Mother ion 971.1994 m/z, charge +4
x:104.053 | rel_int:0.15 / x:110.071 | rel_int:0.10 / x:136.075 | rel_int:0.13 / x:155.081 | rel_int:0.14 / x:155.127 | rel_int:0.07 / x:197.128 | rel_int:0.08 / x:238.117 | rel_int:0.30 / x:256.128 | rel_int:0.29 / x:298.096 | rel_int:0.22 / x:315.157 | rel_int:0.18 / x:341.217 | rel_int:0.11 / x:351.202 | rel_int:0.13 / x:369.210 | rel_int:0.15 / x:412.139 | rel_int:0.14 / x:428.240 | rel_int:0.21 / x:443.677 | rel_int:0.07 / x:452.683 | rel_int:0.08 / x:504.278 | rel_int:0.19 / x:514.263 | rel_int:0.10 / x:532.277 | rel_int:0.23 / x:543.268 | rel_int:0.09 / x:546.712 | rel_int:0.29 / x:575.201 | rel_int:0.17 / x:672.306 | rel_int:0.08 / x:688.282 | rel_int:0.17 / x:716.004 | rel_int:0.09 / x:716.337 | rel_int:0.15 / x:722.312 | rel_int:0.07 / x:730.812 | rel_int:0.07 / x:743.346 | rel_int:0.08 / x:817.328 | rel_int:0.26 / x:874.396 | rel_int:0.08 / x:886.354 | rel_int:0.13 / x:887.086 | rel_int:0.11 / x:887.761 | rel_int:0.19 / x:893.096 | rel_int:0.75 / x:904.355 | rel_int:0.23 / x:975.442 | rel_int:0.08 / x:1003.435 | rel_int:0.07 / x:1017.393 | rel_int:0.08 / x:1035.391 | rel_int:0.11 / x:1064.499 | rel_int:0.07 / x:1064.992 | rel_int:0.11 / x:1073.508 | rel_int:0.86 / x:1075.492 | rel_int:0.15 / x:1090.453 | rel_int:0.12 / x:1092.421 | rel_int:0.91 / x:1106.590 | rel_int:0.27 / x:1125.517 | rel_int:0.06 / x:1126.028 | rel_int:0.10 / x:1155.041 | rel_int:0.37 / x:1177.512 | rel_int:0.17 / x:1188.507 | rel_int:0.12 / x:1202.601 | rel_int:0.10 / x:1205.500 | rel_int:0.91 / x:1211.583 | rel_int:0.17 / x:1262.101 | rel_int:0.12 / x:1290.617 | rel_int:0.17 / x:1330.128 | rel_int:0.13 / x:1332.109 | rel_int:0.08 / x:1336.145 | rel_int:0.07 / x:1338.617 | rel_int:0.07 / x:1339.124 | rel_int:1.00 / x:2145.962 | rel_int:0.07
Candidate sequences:
- C(cam)HNYLESMGLPGTLYPVIKEETNHSEM(ox)AEDLC(cam)K: 90%
Mods: carbamidomethylation on C1, oxidation on M27 and carbamidomethylation on C32
Elemental formula: C165H257N43O57S4
Theoretical neutral mass: 3880.7416 Da
Intensity explained: 78%
Protein match: DNA-binding protein Ikaros (IKZF1, Q13422)
Explained peaks:
975.442  y_16²⁺
2145.962  y_18
1073.508  y_18²⁺
716.004  y_18³⁺
1155.041  y_19²⁺
1211.583  y_20²⁺
1262.101  y_21²⁺
1290.617  y_22²⁺
1339.124  y_23²⁺
893.096  y_23³⁺
298.096  b_2
412.139  b_3
575.201  b_4
688.282  b_5
817.328  b_6
904.355  b_7
452.683  b_7²⁺
1035.391  b_8
1092.421  b_9
546.712  b_9²⁺
1205.500  b_10
730.812  b_13²⁺
1064.499  y_18-H2O²⁺
1064.992  y_18-NH3²⁺
1330.128  y_23-H2O²⁺
886.354  b_7-H2O
443.677  b_7-H2O²⁺
1017.393  b_8-H2O
722.312  b_13-NH3²⁺
1177.512  a_10
155.081  internal PG
197.128  internal PV
238.117  internal PGT-H2O
256.128  internal PGT
369.210  internal LPGT
532.277  internal PGTLY
104.053  immonium M
110.071  immonium H
136.075  immonium Y
716.337  y_18³⁺ 13C

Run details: The sample under study is from Homo sapiens. Experimental condition: extract: whole proteome; method: triplex SILAC (light/medium/heavy), basic reversed-phase fractionation, Q Exactive; silac mix: light lenalidomide 1 uM, medium lenalidomide 10 uM, heavy DMSO; fraction: 16. Protein cleavage by trypsin. MS2 fragmentation method: HCD.